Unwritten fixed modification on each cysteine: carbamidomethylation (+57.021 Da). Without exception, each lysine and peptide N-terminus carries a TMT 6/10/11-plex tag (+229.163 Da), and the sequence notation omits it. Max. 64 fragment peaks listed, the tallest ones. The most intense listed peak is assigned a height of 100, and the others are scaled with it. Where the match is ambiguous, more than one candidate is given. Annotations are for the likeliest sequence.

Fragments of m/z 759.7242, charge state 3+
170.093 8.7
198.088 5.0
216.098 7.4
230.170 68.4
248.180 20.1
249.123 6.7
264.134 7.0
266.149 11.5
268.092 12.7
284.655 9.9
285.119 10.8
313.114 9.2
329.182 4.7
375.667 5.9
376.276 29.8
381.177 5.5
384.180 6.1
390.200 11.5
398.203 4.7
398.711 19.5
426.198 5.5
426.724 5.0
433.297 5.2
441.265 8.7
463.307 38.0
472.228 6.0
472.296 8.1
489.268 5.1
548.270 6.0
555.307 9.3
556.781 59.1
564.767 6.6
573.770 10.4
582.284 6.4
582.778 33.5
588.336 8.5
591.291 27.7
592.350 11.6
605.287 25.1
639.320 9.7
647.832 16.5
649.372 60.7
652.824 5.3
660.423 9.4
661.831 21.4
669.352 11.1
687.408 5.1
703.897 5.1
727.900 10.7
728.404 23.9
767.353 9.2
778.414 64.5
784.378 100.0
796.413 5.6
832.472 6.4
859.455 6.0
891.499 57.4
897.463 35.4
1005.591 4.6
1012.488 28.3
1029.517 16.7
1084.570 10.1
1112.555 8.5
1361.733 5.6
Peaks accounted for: y1 at 376.28, y2 at 463.31, y3 at 592.35, y4 at 649.37, y5 at 778.41, y6 at 891.50, b2 at 441.27, b3 at 555.31, b4 at 669.35, b5 at 784.38, b6 at 897.46, b7 at 1012.49, b5-NH3 at 767.35, tag ion at 230.17
Proposed sequence: PNNNDIDM[Oxidation]NLLEGESK (90%)
Mods: oxidation on M8
Chemical formula: C89[13C]8H159N23[15N]2O35S
Theoretical neutral mass: 2276.1360 Da
Matched intensity: 49%
Backbone bonds with an ion: 12 of 15
Source protein: Plastin-1 (PLS1, Q14651)
Organism: Homo sapiens
Precursor neutral mass: 2276.151 Da
Order taken from the database: P1-N2, M8-L10

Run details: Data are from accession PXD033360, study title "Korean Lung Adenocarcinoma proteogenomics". Source organism: Homo sapiens. Recorded for this sample: material: lung tissue; clinical group: never-smoker lung adenocarcinoma without EGFR or ALK alteration; extract: tryptic peptides, high-pH reversed-phase fraction, global proteome; fraction: 22. Enzyme used for proteolysis: trypsin. How were the spectra acquired? On Q Exactive, using HCD.